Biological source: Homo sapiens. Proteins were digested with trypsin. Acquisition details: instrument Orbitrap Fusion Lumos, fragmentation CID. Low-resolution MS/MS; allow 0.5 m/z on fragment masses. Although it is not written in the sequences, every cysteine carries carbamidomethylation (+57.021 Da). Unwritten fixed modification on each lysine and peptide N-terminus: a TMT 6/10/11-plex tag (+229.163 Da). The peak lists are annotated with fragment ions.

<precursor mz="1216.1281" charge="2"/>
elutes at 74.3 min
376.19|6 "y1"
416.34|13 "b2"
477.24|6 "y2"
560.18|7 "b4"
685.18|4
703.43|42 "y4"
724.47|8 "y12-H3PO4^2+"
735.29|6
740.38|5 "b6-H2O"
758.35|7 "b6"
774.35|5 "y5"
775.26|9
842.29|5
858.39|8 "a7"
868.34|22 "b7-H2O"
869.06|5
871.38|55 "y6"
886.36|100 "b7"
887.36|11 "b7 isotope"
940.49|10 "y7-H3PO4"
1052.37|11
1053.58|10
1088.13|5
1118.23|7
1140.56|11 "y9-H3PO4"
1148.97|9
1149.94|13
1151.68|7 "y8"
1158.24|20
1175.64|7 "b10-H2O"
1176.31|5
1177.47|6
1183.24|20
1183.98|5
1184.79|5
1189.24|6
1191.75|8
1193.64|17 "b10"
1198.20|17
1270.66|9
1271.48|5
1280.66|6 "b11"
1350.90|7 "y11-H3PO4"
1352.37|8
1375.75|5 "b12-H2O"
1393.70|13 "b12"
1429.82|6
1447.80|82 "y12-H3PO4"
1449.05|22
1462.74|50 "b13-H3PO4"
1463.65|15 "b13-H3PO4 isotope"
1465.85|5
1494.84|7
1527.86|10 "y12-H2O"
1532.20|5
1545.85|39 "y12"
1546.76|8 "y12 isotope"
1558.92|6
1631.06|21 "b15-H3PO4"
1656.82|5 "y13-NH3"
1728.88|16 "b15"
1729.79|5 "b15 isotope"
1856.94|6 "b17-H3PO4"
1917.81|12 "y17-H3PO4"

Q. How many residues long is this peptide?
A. 19 amino acid residues.

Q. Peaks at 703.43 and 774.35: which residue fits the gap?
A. Gap 70.92: alanine (A), residue mass 71.04.

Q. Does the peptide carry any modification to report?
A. Yes. On the peptide: phosphorylation on S13.

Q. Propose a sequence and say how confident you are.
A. ADSGPTQPPLSLS[Phospho]PAPETK, 99%

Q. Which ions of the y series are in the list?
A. y1, y2, y4, y5, y6, y8 and y12.